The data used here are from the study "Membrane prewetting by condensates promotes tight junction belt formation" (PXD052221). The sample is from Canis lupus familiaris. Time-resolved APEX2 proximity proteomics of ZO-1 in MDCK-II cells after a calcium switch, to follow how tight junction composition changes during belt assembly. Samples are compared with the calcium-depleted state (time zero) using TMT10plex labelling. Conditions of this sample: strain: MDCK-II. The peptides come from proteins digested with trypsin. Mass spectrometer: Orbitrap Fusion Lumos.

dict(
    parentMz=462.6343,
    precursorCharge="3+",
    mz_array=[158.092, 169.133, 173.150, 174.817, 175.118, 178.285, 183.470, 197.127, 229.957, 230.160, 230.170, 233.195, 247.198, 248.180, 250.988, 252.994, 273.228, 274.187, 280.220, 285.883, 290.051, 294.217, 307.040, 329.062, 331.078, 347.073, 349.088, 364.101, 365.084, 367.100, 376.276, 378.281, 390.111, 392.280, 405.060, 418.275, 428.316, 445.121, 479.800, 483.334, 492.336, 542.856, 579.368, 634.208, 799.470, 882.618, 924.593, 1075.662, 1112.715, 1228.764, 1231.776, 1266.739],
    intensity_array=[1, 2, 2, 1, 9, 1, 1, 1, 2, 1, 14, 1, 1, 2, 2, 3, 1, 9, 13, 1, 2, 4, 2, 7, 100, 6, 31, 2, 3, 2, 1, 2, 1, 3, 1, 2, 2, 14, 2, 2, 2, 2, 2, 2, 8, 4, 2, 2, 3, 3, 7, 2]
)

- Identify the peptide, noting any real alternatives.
  [TMT6plex]-K[TMT6plex]PVVTEVR - 98%

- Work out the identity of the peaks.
  y1-NH3	158.092
y1	175.118
cleaved tag	230.170
y2	274.187
b1++	294.217
b3++	392.280
b5-H2O++	483.334
b5++	492.336
y7	799.470
b4	882.618
b6	1112.715